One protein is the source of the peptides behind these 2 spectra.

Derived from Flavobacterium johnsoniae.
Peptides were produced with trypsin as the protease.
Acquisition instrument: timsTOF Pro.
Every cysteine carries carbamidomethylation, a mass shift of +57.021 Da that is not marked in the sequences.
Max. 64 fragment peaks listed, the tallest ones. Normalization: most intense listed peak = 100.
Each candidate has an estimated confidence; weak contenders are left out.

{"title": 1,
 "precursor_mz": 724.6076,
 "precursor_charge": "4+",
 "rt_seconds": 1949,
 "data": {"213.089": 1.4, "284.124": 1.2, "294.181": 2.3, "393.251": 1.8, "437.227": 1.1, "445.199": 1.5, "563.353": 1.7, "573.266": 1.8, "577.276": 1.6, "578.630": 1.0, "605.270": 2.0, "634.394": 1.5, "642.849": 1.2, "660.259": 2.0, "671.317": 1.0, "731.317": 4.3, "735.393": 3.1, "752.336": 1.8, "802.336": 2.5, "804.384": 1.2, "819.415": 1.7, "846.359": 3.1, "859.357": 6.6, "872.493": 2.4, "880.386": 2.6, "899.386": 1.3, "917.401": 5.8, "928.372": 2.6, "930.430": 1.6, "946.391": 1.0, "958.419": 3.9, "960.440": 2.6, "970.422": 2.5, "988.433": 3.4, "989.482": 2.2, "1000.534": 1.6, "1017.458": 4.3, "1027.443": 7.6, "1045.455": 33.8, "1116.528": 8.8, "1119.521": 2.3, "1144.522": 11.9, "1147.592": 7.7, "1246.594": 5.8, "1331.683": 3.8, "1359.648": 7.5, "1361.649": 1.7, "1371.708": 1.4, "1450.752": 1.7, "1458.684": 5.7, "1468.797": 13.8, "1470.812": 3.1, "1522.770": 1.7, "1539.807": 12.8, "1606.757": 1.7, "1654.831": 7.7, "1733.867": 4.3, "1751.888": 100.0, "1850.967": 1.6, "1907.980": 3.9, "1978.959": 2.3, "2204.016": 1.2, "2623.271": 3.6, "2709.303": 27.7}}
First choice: SVSGDREDAAGVPDAPSHFQHTAGLVFK [very strong, 99%]
Peak annotations: 213.089 internal-PD; 284.124 internal-PDA; 294.181 y2; 393.251 y3; 563.353 y5; 605.270 internal-PDAPSH; 634.394 y6; 642.849 y11^2; 819.415 y15-NH3^2; 846.359 b8; 872.493 y8; 899.386 b9-H2O; 917.401 b9; 960.440 a10; 970.422 b10-H2O; 988.433 b10; 1017.458 a11; 1027.443 b11-H2O; 1045.455 b11; 1116.528 a12; 1144.522 b12; 1371.708 y12; 1450.752 y13-H2O; 1522.770 y14-NH3; 1539.807 y14; 1654.831 y15; 1733.867 y16-H2O; 1751.888 y16; 1850.967 y17; 1907.980 y18; 2709.303 y26

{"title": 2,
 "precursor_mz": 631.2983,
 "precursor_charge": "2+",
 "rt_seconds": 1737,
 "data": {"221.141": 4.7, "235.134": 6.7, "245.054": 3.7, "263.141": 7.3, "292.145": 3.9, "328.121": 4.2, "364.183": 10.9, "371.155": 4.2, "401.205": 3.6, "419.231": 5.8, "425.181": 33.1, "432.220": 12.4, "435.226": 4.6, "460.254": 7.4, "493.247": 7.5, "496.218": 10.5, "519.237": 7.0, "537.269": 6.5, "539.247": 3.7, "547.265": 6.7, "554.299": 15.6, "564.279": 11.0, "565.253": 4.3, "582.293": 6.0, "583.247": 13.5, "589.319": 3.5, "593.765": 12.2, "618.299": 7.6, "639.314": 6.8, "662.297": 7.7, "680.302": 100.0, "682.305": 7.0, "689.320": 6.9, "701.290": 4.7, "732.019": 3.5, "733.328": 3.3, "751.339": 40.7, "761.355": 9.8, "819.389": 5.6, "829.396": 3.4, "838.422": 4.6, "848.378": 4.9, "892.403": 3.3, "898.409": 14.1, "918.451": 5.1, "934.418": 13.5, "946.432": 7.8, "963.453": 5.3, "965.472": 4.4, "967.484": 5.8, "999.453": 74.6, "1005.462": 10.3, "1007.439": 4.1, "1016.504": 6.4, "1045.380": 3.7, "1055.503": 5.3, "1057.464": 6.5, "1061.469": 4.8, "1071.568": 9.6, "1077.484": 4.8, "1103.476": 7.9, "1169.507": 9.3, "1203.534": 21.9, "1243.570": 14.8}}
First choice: YVTFAPSAPGHD [very strong, 99%]
Peak annotations: 263.141 b2; 328.121 y3; 364.183 b3; 419.231 internal-VTFA; 425.181 y4; 493.247 b4-H2O; 496.218 y5; 547.265 internal-PSAPGH; 554.299 a5; 564.279 b5-H2O; 582.293 b5; 583.247 y6; 662.297 y7-H2O; 680.302 y7; 733.328 y8-H2O; 751.339 y8; 898.409 y9; 999.453 y10

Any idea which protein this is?
Cell envelope biogenesis protein OmpA (BKM63_04650, A0A1J7CPQ2).

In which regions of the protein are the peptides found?
YVTFAPSAPGHD (97-108), SVSGDREDAAGVPDAPSHFQHTAGLVFK (188-215).

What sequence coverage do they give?
Coverage: 40 of 487 residues, 8%.